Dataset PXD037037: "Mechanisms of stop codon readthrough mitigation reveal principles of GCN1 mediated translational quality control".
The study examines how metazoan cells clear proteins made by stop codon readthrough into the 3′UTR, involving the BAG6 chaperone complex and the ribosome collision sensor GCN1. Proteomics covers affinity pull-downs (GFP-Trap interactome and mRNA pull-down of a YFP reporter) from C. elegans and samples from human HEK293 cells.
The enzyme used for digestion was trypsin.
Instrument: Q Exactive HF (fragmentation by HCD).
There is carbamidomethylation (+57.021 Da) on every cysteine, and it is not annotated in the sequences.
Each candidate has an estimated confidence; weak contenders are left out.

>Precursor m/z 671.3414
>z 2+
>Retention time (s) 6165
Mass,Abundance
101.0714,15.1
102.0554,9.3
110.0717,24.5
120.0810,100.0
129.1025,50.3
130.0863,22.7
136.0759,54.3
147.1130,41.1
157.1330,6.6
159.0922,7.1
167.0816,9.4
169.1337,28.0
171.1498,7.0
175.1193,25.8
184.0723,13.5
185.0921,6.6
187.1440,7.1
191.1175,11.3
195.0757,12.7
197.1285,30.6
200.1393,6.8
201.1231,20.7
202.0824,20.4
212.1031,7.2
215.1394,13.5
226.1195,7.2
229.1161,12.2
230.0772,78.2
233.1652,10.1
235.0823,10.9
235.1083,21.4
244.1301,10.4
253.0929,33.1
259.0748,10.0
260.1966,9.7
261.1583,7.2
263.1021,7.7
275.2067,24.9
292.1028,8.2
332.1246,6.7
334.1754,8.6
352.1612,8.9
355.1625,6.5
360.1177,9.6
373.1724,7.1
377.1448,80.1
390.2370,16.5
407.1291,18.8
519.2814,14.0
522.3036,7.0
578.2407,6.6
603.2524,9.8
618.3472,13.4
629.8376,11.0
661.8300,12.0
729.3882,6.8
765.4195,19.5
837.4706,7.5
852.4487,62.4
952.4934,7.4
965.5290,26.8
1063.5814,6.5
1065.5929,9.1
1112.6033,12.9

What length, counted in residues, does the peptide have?
It contains 11 residues.

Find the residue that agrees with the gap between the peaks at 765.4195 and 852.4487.
The two peaks differ by 87.0292; this matches serine (S), residue mass 87.0320.

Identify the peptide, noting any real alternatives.
NDFISFVEDKK - 0.99

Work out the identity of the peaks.
120.0810 is imm. F | 377.1448 is b3 | 230.0772 is b2 | 852.4487 is y7 | 129.1025 is y1-H2O | 147.1130 is y1 | 965.5290 is y8 | 275.2067 is y2 | 130.0863 is y1-NH3 | 235.1083 is int. SF | 201.1231 is int. IS | 202.0824 is a2 | 765.4195 is y6 | 390.2370 is y3 | 519.2814 is y4 | 618.3472 is y5 | 1112.6033 is y9 | 244.1301 is int. DK | 233.1652 is int. FI-CO | 360.1177 is b3-NH3 | 102.0554 is imm. E | 334.1754 is int. SFV | 263.1021 is int. DF | 261.1583 is int. FI | 373.1724 is int. EDK | 355.1625 is int. EDK-H2O

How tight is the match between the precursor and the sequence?
Calculated m/z 671.3379 implies an error of +5.2 ppm.